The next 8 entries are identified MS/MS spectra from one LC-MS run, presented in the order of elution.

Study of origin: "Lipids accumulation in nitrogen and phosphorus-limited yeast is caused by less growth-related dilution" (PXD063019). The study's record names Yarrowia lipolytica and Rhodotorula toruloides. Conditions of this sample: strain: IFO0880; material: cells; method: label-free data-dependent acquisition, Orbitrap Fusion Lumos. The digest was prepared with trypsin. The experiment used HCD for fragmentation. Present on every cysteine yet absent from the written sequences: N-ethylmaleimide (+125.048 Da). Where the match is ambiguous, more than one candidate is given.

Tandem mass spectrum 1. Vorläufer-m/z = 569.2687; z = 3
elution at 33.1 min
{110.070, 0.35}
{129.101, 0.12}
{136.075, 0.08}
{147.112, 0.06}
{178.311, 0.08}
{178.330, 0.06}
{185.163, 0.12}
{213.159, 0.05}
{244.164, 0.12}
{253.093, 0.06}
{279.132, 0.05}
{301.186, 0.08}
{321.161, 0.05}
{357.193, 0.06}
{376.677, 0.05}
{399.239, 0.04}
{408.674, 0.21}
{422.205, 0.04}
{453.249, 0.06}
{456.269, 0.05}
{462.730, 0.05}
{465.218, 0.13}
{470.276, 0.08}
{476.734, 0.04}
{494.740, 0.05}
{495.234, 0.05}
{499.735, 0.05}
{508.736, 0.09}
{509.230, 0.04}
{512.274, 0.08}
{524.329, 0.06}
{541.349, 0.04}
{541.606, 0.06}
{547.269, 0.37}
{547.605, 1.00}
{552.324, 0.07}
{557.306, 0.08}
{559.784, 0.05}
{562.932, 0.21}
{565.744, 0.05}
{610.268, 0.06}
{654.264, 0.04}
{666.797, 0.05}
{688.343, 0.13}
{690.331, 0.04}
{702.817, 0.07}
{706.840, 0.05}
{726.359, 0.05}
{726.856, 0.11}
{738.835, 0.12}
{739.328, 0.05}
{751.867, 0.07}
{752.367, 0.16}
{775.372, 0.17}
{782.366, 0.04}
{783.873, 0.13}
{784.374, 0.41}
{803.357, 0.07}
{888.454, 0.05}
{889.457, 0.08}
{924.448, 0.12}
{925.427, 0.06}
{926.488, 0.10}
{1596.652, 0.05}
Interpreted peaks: 547.61 = p-CH4SO(3+) M+1; 784.37 = y14(2+) M+1; 547.27 = p-CH4SO(3+); 110.07 = H immonium; 408.67 = b6(2+); 562.93 = p-NH3(3+); 775.37 = y8; 783.87 = y14(2+); 465.22 = b7(2+); 688.34 = y7; 244.16 = y2; 129.10 = y1-H2O; 726.86 = y13(2+) M+1; 508.74 = b8(2+); 557.31 = y6; 889.46 = y9 M+1; 136.08 = Y immonium; 301.19 = y3; 147.11 = y1; 253.09 = b2; 888.45 = y9; 499.74 = b8-H2O(2+); 666.80 = b11(2+); 565.74 = b9-NH3(2+); 726.36 = y13(2+)
First choice: HDRPYM(+15.99)LSMANAGPK isolated at M+2 - 0.90

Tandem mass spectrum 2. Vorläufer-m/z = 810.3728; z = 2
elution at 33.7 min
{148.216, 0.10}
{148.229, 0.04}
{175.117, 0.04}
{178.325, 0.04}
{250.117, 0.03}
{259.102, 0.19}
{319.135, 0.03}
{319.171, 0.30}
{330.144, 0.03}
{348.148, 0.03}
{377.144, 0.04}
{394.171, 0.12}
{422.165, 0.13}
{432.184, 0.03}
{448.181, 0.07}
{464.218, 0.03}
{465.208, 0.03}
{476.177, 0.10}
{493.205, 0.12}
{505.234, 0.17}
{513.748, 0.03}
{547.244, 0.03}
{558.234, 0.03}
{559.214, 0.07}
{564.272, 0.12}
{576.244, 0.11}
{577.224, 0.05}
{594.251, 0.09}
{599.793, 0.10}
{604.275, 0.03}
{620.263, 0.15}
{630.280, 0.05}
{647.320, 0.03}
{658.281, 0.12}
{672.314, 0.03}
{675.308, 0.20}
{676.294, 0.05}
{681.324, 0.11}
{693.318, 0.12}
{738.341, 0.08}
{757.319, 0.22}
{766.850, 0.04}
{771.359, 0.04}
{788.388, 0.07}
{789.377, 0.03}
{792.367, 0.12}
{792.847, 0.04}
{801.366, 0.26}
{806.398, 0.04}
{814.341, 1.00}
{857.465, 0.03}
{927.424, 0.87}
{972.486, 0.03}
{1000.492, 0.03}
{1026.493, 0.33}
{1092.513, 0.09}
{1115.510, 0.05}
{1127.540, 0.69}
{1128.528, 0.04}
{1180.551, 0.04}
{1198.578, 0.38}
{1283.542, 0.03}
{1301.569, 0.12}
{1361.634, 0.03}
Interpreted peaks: 814.34 = y8; 927.42 = y9; 1127.54 = y11; 1198.58 = y12; 1026.49 = y10; 319.17 = y3; 801.37 = p-H2O(2+); 757.32 = y7; 675.31 = b7-H2O; 259.10 = b3; 505.23 = y5; 620.26 = y6; 422.17 = b4; 564.27 = y11(2+); 493.21 = b5; 693.32 = b7; 1301.57 = b13; 394.17 = a4; 576.24 = b6-H2O; 681.32 = y13(2+); 599.79 = y12(2+); 476.18 = b5-NH3; 594.25 = b6; 738.34 = y14(2+); 788.39 = b8-H2O; 577.22 = b6-NH3; 1115.51 = b11; 676.29 = b7-NH3; 766.85 = y15(2+); 175.12 = y1; 1180.55 = y12-H2O; 806.40 = b8; 1361.63 = y13; 513.75 = y10(2+); 465.21 = a5; 972.49 = a10; 464.22 = y9(2+); 1000.49 = b10; 789.38 = b8-NH3; 672.31 = y13-H2O(2+); 1283.54 = b13-H2O
First choice: SGNYATVIGHDADSGR - 0.99

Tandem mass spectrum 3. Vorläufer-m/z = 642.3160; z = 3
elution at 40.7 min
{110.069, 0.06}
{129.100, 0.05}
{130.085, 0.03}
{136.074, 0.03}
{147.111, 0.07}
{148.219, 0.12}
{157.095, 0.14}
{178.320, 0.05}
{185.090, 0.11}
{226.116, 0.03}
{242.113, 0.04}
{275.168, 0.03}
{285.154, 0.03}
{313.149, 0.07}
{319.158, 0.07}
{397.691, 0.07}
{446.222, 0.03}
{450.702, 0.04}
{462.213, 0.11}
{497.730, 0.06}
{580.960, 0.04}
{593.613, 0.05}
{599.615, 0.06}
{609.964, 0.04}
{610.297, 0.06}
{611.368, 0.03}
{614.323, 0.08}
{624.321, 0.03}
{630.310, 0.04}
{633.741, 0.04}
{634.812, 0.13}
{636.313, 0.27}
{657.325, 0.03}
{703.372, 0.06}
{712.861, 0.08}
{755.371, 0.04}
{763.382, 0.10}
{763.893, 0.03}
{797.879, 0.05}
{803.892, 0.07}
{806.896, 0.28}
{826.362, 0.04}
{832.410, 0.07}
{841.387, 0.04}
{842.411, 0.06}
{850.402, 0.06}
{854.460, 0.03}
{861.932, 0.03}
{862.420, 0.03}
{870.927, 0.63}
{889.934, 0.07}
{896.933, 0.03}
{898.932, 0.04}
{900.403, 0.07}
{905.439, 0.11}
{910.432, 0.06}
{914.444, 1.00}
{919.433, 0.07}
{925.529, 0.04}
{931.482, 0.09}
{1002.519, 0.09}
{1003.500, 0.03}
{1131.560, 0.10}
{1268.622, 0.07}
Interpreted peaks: 914.44 = y18(2+); 870.93 = y17(2+); 806.90 = y15(2+); 636.31 = p-H2O(3+); 157.10 = a2; 634.81 = y11(2+); 185.09 = b2; 462.21 = b10(2+); 905.44 = y18-H2O(2+); 1131.56 = y10; 763.38 = y14(2+); 1002.52 = y9; 931.48 = y8; 712.86 = y13(2+); 319.16 = y3; 147.11 = y1; 832.41 = y7; 313.15 = b4; 803.89 = b16(2+); 397.69 = b9(2+); 1268.62 = y11; 703.37 = y6; 610.30 = y18(3+) M+1; 110.07 = H immonium; 842.41 = y16(2+); 497.73 = b11(2+); 129.10 = y1-H2O; 609.96 = y18(3+); 242.11 = b3; 862.42 = y17-NH3(2+); 657.33 = b8; 285.15 = a4; 861.93 = y17-H2O(2+); 130.09 = y1-NH3
First choice: PSGASTGVHEAVELRDGDK - 0.99

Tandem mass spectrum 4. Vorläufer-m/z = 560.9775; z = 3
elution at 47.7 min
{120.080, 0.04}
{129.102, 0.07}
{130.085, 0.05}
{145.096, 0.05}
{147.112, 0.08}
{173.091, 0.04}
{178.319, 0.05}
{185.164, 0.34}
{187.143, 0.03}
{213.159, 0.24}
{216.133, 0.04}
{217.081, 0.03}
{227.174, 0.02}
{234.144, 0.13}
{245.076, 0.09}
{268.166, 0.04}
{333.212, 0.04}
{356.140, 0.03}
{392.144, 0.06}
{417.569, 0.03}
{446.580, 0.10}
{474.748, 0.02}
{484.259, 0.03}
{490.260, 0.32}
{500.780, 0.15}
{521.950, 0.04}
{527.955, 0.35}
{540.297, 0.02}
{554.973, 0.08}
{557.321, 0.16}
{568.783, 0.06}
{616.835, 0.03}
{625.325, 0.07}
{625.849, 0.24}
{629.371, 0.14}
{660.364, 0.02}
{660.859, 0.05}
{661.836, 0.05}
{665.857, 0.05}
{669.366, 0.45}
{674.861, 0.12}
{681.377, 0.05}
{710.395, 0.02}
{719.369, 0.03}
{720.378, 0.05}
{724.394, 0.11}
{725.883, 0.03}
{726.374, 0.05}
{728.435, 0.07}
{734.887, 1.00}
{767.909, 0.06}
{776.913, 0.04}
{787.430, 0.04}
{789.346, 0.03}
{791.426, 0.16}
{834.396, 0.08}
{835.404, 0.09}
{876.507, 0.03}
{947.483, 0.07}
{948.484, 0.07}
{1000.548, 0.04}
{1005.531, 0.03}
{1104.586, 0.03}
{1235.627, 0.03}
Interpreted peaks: 734.89 = y14(2+); 669.37 = y13(2+); 527.96 = y15(3+); 185.16 = a2; 490.26 = y14(3+); 213.16 = b2; 625.85 = y12(2+); 791.43 = y15(2+); 557.32 = y11(2+); 500.78 = y10(2+); 234.14 = y2; 674.86 = b13(2+); 724.39 = b14(2+); 446.58 = y13(3+); 554.97 = p-H2O(3+); 147.11 = y1; 625.33 = b12(2+); 129.10 = y1-H2O; 767.91 = b15(2+); 665.86 = b13-H2O(2+); 130.09 = y1-NH3; 720.38 = b7-H2O; 660.86 = y13-NH3(2+); 681.38 = b6; 726.37 = y14-NH3(2+); 216.13 = y2-H2O; 787.43 = y8; 333.21 = y3; 1000.55 = y10; 725.88 = y14-H2O(2+); 356.14 = MSH internal; 660.36 = y13-H2O(2+)
First choice: VLMSHLGRPNGSVVSK - 0.99

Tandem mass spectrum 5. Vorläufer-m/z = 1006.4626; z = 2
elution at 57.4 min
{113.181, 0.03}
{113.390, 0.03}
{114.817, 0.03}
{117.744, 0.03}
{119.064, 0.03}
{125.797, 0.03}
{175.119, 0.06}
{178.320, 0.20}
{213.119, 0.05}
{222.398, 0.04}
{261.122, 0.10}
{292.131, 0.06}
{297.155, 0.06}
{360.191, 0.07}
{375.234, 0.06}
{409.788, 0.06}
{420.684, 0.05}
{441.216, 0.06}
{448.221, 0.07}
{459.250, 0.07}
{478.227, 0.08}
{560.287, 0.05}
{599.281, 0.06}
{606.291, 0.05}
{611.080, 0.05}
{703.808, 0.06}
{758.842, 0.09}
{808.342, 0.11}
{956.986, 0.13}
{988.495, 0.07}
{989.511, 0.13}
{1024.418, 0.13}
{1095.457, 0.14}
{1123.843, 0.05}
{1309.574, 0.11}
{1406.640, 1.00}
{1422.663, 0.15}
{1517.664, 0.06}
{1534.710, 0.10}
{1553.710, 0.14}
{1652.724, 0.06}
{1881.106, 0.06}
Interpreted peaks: 1406.64 = y13; 1095.46 = y10; 1024.42 = y9; 1309.57 = y12; 808.34 = y7; 1534.71 = y14; 758.84 = y14-H2O(2+); 478.23 = b5; 988.50 = b10; 448.22 = VGYQ internal; 292.13 = YQ internal; 175.12 = y1; 1517.66 = y14-NH3; 297.16 = b4-H2O; 606.29 = b6
First choice: SAVGYQPTLATDMGGMQER - 0.90

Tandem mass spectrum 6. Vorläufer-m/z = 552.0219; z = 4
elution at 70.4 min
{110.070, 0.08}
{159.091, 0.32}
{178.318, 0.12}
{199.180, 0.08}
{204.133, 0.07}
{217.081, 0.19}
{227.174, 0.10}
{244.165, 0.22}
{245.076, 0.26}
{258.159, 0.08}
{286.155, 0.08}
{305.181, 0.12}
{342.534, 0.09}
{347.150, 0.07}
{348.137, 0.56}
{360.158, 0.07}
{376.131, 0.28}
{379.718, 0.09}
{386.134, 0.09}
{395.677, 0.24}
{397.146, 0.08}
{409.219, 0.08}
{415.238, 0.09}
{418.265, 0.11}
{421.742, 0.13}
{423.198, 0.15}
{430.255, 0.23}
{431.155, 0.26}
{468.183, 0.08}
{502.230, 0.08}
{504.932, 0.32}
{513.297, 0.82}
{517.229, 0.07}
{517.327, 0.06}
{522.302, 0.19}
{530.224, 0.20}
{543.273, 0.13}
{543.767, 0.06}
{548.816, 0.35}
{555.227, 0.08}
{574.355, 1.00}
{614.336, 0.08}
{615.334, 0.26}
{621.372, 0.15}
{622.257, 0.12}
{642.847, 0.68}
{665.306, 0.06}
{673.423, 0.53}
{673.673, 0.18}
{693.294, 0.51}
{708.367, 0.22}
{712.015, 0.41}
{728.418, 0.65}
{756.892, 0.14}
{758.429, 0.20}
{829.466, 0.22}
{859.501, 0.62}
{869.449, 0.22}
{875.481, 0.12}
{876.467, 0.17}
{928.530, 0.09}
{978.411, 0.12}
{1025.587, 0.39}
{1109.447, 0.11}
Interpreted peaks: 513.30 = y9(2+); 642.85 = y12(2+); 693.29 = b8; 712.02 = y21(3+); 1025.59 = y9; 548.82 = y10(2+); 504.93 = y14(3+); 395.68 = b9(2+); 829.47 = y7; 869.45 = y17(2+); 708.37 = y13(2+); 758.43 = y6; 522.30 = y4; 673.67 = y20(3+); 621.37 = y5; 756.89 = y14(2+); 978.41 = b11; 622.26 = b7; 1109.45 = b12; 379.72 = y6(2+); 415.24 = y7(2+); 342.53 = y9(3+); 928.53 = y8; 409.22 = y3; 614.34 = y11(2+); 110.07 = H immonium; 397.15 = N(+0.98)SGH internal; 468.18 = b5; 555.23 = b12(2+); 347.15 = b8(2+)
First choice: AN(+0.98)SGHPGAPMGMAPVAHVLFSR - 0.95

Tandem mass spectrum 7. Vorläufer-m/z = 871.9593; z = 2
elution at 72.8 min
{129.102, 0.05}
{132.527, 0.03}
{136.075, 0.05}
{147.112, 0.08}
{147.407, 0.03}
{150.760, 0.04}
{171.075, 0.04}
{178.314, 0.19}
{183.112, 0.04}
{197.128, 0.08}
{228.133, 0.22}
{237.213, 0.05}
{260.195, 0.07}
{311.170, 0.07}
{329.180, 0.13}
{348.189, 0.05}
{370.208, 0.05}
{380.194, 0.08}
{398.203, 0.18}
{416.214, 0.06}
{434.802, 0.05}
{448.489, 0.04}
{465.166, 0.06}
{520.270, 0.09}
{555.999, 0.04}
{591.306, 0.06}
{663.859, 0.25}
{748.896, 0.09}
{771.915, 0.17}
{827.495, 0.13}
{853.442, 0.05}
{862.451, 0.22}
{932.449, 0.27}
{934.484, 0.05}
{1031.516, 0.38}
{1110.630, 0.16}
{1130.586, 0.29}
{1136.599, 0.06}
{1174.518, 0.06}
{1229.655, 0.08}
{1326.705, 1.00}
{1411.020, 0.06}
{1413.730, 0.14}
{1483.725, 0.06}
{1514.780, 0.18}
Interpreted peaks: 1326.71 = y13; 1031.52 = y10; 1130.59 = y11; 932.45 = y9; 663.86 = y13(2+); 228.13 = b2; 862.45 = p-H2O(2+); 398.20 = b4-H2O; 1514.78 = y15; 1413.73 = y14; 329.18 = b3; 520.27 = y6; 748.90 = y15-H2O(2+); 197.13 = PV internal; 1229.66 = y12; 147.11 = y1; 311.17 = b3-H2O; 416.21 = b4; 591.31 = y7; 348.19 = y4; 129.10 = y1-H2O
First choice: INTSPVVVCLAATGSGK isolated at M+1 - 0.99

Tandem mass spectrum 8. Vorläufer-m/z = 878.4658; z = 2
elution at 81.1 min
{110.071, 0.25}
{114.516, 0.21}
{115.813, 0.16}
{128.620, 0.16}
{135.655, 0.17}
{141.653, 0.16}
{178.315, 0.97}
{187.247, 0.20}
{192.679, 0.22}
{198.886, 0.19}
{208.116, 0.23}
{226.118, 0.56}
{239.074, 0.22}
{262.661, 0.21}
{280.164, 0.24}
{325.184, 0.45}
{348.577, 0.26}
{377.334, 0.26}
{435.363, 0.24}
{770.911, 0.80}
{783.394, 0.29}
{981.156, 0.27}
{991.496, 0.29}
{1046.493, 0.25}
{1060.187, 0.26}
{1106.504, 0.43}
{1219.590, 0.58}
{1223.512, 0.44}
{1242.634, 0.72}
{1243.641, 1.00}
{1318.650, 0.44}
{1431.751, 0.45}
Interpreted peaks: 1219.59 = y10; 226.12 = b2; 1431.75 = y12; 325.18 = b3; 1318.65 = y11; 1106.50 = y9; 991.50 = y8
First choice: PQVLVLDEPTNFLDR - 0.90